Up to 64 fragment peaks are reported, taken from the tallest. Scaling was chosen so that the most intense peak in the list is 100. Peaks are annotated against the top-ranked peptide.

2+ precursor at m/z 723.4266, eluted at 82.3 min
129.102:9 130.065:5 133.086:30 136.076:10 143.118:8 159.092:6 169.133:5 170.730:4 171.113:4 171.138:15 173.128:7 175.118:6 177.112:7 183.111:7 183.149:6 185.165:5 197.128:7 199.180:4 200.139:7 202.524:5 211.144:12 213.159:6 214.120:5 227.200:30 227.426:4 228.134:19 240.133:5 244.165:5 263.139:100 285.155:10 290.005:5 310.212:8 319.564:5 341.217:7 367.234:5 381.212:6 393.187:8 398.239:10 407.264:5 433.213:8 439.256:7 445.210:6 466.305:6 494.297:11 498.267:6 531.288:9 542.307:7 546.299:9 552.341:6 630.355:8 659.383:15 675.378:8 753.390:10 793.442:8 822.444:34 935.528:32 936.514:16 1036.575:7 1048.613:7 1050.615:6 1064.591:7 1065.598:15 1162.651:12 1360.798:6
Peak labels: [(822.44, "y7"), (935.53, "y8"), (659.38, "y6"), (1162.65, "y10"), (494.30, "b5-NH3"), (136.08, "imm Y"), (285.16, "int. GLN"), (398.24, "b4"), (546.30, "y5"), (433.21, "y4"), (143.12, "a2"), (341.22, "int. LNL"), (1048.61, "y9"), (175.12, "y1"), (381.21, "b4-NH3"), (171.11, "b2")]
Proposed peptides:
#1 LGLNLLYLLSGNR (99%)
Mods: none
Theoretical neutral mass: 1444.8402 Da
Protein: 26S proteasome non-ATPase regulatory subunit 8 (Rpn12, Q9V436)
Protein positions: 107-119
Peptide ends: one end was not made by the enzyme
Stretches of unproven order: L1-G2, S10-N12

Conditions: The sample analysed here came from Drosophila melanogaster. Ovaries lysed in SDS, acetone precipitated, urea denatured, reduced, alkylated, trypsin digested; biotinylated peptides enriched on streptavidin beads and eluted with acetonitrile/TFA; label-free LC-MS/MS on Orbitrap Eclipse. Recorded for this sample: material: ovary; extract: streptavidin-enriched biotinylated peptides. The digest was prepared with trypsin. Setup: Orbitrap Eclipse, HCD.